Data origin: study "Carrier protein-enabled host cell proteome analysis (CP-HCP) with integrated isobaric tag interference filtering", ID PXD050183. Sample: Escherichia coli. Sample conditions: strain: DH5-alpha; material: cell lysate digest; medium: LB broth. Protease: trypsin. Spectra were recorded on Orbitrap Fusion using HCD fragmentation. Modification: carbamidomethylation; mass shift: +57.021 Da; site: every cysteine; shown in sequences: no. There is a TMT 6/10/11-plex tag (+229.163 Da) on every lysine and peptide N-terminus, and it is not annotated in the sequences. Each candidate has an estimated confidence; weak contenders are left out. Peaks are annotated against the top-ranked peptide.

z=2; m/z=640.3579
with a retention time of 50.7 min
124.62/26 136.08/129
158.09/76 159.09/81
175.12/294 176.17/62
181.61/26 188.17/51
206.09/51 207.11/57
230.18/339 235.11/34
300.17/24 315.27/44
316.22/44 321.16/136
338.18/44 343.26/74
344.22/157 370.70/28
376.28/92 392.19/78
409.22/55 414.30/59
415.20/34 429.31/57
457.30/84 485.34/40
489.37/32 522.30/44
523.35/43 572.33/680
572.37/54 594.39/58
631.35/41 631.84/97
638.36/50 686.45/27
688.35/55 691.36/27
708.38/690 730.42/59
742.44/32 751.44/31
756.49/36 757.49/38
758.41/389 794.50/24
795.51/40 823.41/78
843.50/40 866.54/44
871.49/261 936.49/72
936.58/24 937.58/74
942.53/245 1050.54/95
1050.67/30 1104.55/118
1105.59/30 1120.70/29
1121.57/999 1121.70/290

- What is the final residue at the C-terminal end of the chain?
  It is arginine (R).

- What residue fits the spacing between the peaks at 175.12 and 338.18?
  For a gap of 163.06, the match is tyrosine (Y), with residue mass 163.06.

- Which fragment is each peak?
  Y immonium (136.08); y1-NH3 (158.09); W immonium (159.09); y1 (175.12); internal AY-CO (207.11); internal AY (235.11); internal WL (300.17); y2-NH3 (321.16); y2 (338.18); b1 (344.22); y3-NH3 (392.19); y3 (409.22); internal LDW (415.20); a2 (429.31); b2 (457.30); y4 (522.30); b3 (572.33); parent-H2O++ (631.35); parent-NH3++ (631.84); y5-NH3 (691.36); y5 (708.38); a4 (730.42); b4 (758.41); y6 (823.41); a5 (843.50); b5 (871.49); y7 (936.49); b6 (942.53); b7 (1105.59)

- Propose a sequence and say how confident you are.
  NLDWLAYR (99%)

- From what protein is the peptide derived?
  Tryptophanase (tnaA, Q8XB34), residues 327 to 334.

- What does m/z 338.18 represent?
  The peak at m/z 338.18 is the ion y2, which here means the last 2 residues (YR), charge 1+.